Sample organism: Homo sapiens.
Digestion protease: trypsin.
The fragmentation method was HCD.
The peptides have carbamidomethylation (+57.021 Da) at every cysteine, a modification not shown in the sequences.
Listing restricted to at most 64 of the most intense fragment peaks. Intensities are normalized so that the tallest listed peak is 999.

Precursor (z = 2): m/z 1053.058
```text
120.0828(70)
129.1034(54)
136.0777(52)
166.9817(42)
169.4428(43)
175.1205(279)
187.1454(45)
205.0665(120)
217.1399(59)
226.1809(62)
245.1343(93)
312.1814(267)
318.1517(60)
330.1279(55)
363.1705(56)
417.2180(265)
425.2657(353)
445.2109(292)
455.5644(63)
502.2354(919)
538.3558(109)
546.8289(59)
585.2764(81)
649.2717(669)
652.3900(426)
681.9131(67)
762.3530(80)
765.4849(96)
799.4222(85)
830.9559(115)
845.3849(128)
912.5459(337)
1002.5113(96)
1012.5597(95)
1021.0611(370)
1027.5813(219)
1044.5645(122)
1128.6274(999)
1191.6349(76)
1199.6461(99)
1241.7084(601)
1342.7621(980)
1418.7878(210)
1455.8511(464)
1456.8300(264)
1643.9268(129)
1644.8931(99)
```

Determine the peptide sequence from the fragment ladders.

Neutral mass 2104.101 Da (precursor m/z 1053.058, 2+).

With water plus a proton (19.018) as the starting point, the y ladder from the C-terminus reads:
y1 175.1205: +156.1027 = R
y2 312.1814: +137.0609 = H
y3 425.2657: +113.0843 = L/I
y4 538.3558: +113.0901 = L/I
y5 652.3900: +114.0342 = N
y6 765.4849: +113.0949 = L/I
y7 912.5459: +147.0610 = F
y8 1027.5813: +115.0354 = D
y9 1128.6274: +101.0461 = T
y10 1241.7084: +113.0810 = L/I
y11 1342.7621: +101.0537 = T
y12 1455.8511: +113.0890 = L/I
y14 1643.9268: +188.0757 = a gap consistent with G + M, or S + T
MH+ minus the last y ion: 461.18 = a gap, not read here

Reading, N- to C-terminus: <gap 461.18><gap 188.0757>LTLTDFLNLLHR (unresolved stretches are given as masses). Mass does not tell L from I, so L stands for either.

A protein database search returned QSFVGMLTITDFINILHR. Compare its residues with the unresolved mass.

461.18 Da is QSFV, whose residues add up to 461.227.
188.0757 Da is GM, whose residues add up to 188.062.
Total: 2104.114 Da calculated, 2104.101 Da from the precursor.

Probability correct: 90%
Fragment annotation:
* 120.08 = immonium F
* 175.12 = y1
* 217.14 = int(ML-CO)
* 245.13 = int(ML)
* 312.18 = y2
* 363.17 = b3
* 425.27 = y3
* 445.21 = b4-NH3
* 502.24 = b5-NH3
* 538.36 = y4
* 652.39 = y5
* 765.48 = y6
* 912.55 = y7
* 1027.58 = y8
* 1044.56 = precursor-NH3^2
* 1128.63 = y9
* 1241.71 = y10
* 1342.76 = y11
* 1455.85 = y12
* 1643.93 = y14